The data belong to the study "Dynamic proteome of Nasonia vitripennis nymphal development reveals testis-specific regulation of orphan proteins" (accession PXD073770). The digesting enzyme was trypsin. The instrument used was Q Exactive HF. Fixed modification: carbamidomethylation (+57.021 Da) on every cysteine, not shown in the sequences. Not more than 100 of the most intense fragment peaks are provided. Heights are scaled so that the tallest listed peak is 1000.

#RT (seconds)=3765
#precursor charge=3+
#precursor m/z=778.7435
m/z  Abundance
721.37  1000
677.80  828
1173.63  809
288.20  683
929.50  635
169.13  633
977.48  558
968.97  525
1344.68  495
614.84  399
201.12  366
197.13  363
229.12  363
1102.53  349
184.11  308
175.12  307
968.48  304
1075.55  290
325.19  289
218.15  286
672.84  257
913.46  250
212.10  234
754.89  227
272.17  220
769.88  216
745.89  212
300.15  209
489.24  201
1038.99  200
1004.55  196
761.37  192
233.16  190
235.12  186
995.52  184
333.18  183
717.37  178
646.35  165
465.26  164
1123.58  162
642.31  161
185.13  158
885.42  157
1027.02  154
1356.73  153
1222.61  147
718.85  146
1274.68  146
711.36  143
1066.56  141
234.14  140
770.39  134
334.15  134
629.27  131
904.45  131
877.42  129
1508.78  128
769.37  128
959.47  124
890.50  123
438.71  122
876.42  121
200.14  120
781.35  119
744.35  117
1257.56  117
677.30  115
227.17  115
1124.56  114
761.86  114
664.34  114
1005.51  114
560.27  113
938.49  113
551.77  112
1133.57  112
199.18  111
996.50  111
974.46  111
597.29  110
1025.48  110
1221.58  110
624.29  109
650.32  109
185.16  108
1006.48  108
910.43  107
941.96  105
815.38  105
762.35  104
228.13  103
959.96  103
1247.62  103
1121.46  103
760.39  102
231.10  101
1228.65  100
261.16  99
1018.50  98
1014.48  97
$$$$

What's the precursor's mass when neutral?
The calculation (m/z − 1.00728) × 3 returns 2333.209 Da.

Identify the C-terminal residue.
R, arginine.

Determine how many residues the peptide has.
Number of residues: 22.

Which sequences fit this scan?
IAPVQSTEPHTPFPSVTAADLR - 99%

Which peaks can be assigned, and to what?
175.12 = y1; 185.13 = b2; 288.20 = y2; 300.15 = int. ADL; 325.19 = int. PVQ; 465.26 = y9^2; 642.31 = int. PVQSTE; 646.35 = y6; 717.37 = y20^3; 745.89 = y14-H2O^2; 754.89 = y14^2; 904.45 = y17-H2O^2; 913.46 = y17^2; 929.50 = y9; 968.48 = y18-H2O^2; 968.97 = y18-NH3^2; 977.48 = y18^2; 1018.50 = y19-NH3^2; 1027.02 = y19^2; 1075.55 = y20^2; 1173.63 = y11; 1274.68 = y12; 1508.78 = y14